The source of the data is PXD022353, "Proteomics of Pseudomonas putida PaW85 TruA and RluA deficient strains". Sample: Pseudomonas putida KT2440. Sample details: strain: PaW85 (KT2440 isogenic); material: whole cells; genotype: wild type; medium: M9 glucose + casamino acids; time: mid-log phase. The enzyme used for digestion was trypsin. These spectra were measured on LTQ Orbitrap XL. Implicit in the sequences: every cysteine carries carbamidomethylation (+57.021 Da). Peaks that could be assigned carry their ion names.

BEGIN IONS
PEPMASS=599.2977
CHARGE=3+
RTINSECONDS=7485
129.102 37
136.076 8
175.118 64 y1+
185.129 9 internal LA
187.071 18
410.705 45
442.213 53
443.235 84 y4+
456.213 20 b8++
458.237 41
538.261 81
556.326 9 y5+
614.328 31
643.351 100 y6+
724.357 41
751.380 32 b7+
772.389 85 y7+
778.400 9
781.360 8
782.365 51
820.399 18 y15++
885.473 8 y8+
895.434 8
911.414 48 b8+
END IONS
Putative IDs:
1. RHESLAGCLESLGNPR (99%)
Molecular formula: C73H122N26O25S
Monoisotopic mass: 1794.8795 Da
Precursor error: -4.6 ppm
Explained intensity: 53%
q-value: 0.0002
Stretches of unproven order: H2-G7, G13-P15